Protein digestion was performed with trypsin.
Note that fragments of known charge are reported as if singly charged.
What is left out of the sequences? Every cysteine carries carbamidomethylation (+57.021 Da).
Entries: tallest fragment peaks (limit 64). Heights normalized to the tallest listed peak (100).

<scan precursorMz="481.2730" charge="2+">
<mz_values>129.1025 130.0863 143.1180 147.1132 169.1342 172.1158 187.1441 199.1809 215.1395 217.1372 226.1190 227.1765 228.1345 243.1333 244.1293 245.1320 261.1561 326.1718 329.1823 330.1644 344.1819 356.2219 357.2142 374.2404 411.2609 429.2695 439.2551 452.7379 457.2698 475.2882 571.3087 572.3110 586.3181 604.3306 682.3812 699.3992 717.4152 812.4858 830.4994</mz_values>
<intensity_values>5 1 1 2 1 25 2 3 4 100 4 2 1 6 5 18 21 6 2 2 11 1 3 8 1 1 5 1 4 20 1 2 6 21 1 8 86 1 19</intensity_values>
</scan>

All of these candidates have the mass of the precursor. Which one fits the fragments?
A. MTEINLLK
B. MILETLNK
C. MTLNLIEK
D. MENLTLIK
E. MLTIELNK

The peptide is MILETLNK (B). b and y ions that find a matching peak: 2 for A, 8 for B, 2 for C, 2 for D and 6 for E.

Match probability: 99%
Peaks accounted for: 147.1132 y1 | 261.1561 y2 | 374.2404 y3 | 475.2882 y4 | 604.3306 y5 | 717.4152 y6 | 830.4994 y7 | 245.1320 b2 | 129.1025 y1-H2O | 130.0863 y1-NH3 | 244.1293 y2-NH3 | 357.2142 y3-NH3 | 586.3181 y5-H2O | 699.3992 y6-H2O | 812.4858 y7-H2O | 217.1372 a2 | 187.1441 int TL-CO | 199.1809 int IL-CO | 215.1395 int TL | 227.1765 int IL | 228.1345 int LN | 243.1333 int LE | 326.1718 int LET-H2O | 329.1823 int TLN | 344.1819 int LET | 457.2698 int ILET